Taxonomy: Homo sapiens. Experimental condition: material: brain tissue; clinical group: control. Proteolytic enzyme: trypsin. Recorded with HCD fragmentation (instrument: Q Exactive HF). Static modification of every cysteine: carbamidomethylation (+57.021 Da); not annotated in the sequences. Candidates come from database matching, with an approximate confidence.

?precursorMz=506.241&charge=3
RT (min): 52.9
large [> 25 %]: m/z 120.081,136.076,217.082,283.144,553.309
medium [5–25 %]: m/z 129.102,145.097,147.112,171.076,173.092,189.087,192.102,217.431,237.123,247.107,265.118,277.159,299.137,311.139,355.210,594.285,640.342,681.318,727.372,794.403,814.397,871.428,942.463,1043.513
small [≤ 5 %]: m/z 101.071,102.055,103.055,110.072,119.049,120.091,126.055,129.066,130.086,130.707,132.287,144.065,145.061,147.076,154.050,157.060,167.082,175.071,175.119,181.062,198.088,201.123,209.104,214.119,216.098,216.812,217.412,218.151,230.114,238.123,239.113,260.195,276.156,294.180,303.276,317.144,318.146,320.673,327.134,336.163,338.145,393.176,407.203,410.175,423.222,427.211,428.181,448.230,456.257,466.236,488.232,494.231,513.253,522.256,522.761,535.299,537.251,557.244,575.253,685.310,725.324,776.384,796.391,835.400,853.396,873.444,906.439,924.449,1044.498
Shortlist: {"FYYTAGSSSPTHAK": "secure, 99%"}
Mods: none
Chemical formula: C69H97N17O22
Theoretical neutral mass: 1515.6994 Da
Bonds covered: 12 of 13
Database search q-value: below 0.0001
Protein: Claudin-11 (CLDN11, O75508)
Position in protein: 190-203
Species: Homo sapiens
Measured neutral mass: 1515.701 Da
Order not fixed by the main ion series: F1-Y2
Interpreted peaks:
y1: 147.112
y2: 218.151
y3: 355.210
y4: 456.257
y5: 553.309
y5++: 277.159
y6: 640.342
y6++: 320.673
y7: 727.372
y8: 814.397
y9: 871.428
y10: 942.463
y11: 1043.513
y11++: 522.256
b2: 311.139
b4: 575.253
y1-H2O: 129.102
y1-NH3: 130.086
y2-NH3: 201.123
y5-H2O: 535.299
y8-H2O: 796.391
y9-H2O++: 427.211
y10-H2O: 924.449
y11-H2O++: 513.253
b4-H2O: 557.244
a2: 283.144
int. AG-CO: 101.071
int. AG: 129.066
int. GS: 145.061
int. TA-CO: 145.097
int. SS-CO: 147.076
int. SS-H2O: 157.060
int. TA: 173.092
int. SS: 175.071
int. AGS-H2O: 198.088
int. HA: 209.104
int. AGS: 216.098
int. TAG: 230.114
int. YT-CO: 237.123
int. TH: 239.113
int. YT-H2O: 247.107
int. YT: 265.118
int. YY-CO: 299.137
int. TAGS: 317.144
int. YY: 327.134
int. YTAG: 393.176
int. PTHA: 407.203
int. YYT: 428.181
imm H: 110.072
imm F: 120.081
imm Y: 136.076
y11++ isotope: 522.761